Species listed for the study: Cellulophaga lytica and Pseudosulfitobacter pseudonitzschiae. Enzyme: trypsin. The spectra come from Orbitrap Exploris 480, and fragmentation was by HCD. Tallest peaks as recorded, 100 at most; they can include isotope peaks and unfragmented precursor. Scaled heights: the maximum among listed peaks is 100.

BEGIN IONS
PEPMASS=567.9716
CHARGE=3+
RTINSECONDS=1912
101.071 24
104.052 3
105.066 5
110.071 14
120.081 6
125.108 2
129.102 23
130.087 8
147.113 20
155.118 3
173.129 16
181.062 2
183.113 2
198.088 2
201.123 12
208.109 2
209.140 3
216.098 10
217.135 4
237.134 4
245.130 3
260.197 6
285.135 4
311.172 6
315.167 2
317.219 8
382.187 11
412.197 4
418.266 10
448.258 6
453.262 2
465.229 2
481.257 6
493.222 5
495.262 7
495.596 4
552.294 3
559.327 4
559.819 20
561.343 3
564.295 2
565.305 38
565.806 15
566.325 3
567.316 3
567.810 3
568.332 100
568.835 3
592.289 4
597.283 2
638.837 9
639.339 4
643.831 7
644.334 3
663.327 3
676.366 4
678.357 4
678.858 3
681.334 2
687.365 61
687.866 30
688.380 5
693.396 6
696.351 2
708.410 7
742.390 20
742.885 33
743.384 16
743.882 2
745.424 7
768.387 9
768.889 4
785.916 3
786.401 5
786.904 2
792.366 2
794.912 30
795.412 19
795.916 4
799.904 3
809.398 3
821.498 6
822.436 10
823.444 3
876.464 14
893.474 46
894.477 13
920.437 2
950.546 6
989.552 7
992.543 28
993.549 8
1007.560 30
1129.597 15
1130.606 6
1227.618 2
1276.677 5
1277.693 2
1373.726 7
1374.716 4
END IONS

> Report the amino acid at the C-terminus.
K = lysine.

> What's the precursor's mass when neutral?
Neutral mass = 3 × (m/z − 1.00728) = 1700.893 Da.

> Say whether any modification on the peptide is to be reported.
Modifications to report: none.

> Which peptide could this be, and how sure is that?
- LSQPFHVAEQFTGLK [99%]

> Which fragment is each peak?
101.071: immonium Q | 110.071: immonium H | 120.081: immonium F | 129.102: y1-H2O | 130.087: y1-NH3 | 147.113: y1 | 173.129: a2 | 183.113: b2-H2O | 198.088: internal SQ-H2O | 201.123: b2 | 209.140: internal HV-CO | 216.098: internal SQ | 217.135: internal PF-CO | 237.134: internal HV | 245.130: internal PF | 260.197: y2 | 285.135: internal FH | 311.172: b3-H2O | 317.219: y3 | 382.187: internal PFH | 418.266: y4 | 481.257: internal PFHV | 552.294: internal PFHVA | 565.305: y10++ | 565.806: y10++ isotope | 638.837: y11++ | 639.339: y11++ isotope | 676.366: y6-NH3 | 678.357: y12-H2O++ | 678.858: y12-H2O++ isotope | 681.334: internal PFHVAE | 687.365: y12++ | 687.866: y12++ isotope | 693.396: y6 | 742.390: y13-H2O++ | 742.885: y13-NH3++ | 743.384: y13-NH3++ isotope | 743.882: y13-NH3++ 2nd isotope | 786.401: y14-NH3++ | 786.904: y14-NH3++ isotope | 794.912: y14++ | 795.412: y14++ isotope | 795.916: y14++ 2nd isotope | 822.436: y7 | 823.444: y7 isotope | 893.474: y8 | 894.477: y8 isotope | 992.543: y9 | 993.549: y9 isotope | 1129.597: y10 | 1130.606: y10 isotope | 1276.677: y11 | 1373.726: y12

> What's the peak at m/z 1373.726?
The m/z 1373.726 peak is y12, meaning the last 12 residues (PFHVAEQFTGLK), charge 1+.